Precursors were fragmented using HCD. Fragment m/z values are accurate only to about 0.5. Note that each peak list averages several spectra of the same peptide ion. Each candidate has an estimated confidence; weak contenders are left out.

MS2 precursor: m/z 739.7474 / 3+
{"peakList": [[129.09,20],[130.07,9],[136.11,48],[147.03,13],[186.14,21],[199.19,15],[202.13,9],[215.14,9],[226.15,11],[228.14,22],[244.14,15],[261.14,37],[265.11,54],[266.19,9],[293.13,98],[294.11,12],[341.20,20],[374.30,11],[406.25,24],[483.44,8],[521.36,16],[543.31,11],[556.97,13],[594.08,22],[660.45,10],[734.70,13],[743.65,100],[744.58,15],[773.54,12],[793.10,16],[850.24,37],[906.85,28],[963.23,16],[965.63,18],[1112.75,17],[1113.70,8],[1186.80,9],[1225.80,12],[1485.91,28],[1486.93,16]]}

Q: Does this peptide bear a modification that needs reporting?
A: No modification to report.

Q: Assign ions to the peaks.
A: 129.09: y1-H2O, 136.11: immonium Y, 147.03: y1 or b2++, 244.14: y2-NH3, 261.14: y2, 265.11: a2, 293.13: b2, 374.30: y3, 406.25: b3, 521.36: y4, 594.08: y10++, 743.65: y13++, 793.10: y14++, 850.24: y15++, 906.85: y16++, 963.23: y17++, 1186.80: y10, 1485.91: y13, 1486.93: y13 isotope

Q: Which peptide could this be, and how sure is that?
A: YEIINVPSDSRPLLVFINK, 0.99

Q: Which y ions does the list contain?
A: y2, y3, y4, y10, y13, y14, y15, y16 and y17.

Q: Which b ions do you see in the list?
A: b2 and b3.

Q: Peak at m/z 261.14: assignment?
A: m/z 261.14 is identified as y2, representing the last 2 residues (NK), charge 1+.